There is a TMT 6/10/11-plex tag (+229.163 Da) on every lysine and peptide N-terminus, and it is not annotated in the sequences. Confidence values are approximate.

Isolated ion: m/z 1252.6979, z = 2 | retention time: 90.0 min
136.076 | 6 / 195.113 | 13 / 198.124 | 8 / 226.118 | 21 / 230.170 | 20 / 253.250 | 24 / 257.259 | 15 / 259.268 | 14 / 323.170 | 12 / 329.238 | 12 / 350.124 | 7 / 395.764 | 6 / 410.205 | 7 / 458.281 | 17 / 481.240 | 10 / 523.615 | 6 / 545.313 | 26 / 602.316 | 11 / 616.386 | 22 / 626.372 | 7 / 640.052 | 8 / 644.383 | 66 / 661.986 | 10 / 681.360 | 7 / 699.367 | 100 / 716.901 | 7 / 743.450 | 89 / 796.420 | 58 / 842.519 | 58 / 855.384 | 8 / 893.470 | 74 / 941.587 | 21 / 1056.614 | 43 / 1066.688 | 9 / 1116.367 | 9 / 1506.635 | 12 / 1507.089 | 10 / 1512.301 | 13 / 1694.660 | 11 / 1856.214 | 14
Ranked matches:
1. VESVVVVDYVVPPPPPPQSASL (99%)
Error: +1.4 ppm | Matched intensity: 79% | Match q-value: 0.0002 | From protein: Stress-response A/B barrel domain-containing protein (KIW84_040625, A0A9D4X7K7) | Taxon: Pisum sativum | Neutral mass: 2503.381 Da | Order not shown by the fragments: Y9-P13, P17-L22
Fragment assignments:
* 699.367 = y7
* 743.450 = b5
* 893.470 = y9
* 644.383 = b4
* 796.420 = y8
* 842.519 = b6
* 1056.614 = b8
* 545.313 = b3
* 616.386 = a4
* 226.118 = PQ internal
* 941.587 = b7
* 230.170 = cleaved tag
* 458.281 = b2
* 195.113 = PP internal
* 323.170 = PPQ internal
* 329.238 = b1
* 602.316 = y6
* 481.240 = PPQSA internal
* 198.124 = PQ-CO internal
* 681.360 = y7-H2O
* 410.205 = PPQS internal
* 626.372 = b4-H2O
* 136.076 = imm Y

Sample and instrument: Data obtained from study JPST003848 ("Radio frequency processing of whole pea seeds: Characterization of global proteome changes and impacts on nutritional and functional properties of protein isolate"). Sample source (organism): Lathyrus oleraceus subsp. oleraceus. The sample: material: seed protein isolate. Proteins were proteolysed with trypsin. Instrument | Q Exactive.